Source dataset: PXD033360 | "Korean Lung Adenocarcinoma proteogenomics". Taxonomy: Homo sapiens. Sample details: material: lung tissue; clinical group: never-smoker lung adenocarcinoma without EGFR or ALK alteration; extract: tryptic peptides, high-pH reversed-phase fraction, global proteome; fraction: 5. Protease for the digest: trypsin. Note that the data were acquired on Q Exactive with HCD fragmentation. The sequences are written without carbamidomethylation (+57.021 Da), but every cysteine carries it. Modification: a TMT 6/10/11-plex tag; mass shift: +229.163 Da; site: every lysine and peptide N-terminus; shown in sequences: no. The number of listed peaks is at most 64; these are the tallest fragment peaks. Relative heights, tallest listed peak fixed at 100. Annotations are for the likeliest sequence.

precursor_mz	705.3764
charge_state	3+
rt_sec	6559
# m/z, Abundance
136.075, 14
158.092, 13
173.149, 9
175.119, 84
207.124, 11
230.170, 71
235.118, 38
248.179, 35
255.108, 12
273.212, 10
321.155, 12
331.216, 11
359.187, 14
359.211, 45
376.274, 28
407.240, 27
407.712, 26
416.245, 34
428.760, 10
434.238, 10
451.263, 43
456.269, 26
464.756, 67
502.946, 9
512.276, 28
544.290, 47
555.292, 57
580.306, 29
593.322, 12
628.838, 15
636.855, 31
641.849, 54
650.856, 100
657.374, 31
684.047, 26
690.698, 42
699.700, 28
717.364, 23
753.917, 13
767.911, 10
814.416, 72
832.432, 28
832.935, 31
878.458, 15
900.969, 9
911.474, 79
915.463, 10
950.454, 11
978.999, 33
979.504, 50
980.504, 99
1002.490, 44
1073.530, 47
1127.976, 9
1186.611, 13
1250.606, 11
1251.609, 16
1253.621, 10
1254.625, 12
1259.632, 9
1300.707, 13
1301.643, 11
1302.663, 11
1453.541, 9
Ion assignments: 650.856 = b10++, 175.119 = y1, 911.474 = b6-NH3, 814.416 = y6, 230.170 = cleaved tag, 464.756 = b6++, 641.849 = b10-H2O++, 1073.530 = y9, 544.290 = b3, 359.211 = b1, 1002.490 = y8, 451.263 = y3, 235.118 = PH internal, 657.374 = b4, 832.935 = b13++ isotope, 580.306 = y4, 699.700 = parent-NH3+++, 832.432 = b13++, 407.240 = b5++, 407.712 = y6++, 717.364 = y5, 878.458 = y15++, 136.075 = imm. Y, 359.187 = y5++, 1300.707 = b10, 1186.611 = y10, 158.092 = y1-NH3, 321.155 = y2-NH3, 331.216 = a1, 207.124 = PH-CO internal, 1301.643 = y11, 767.911 = b12++, 915.463 = y7, 434.238 = y3-NH3
First choice: EQGLRDIASTPHELYR
Match confidence: almost certain, 99%
Formula: C89[13C]4H149N26[15N]O29 | Theoretical neutral mass: 2113.1119 Da | Explained intensity: 63% | Bond coverage: 13 of 15 | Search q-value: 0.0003 | Taxon: Homo sapiens | Measured neutral mass: 2113.107 Da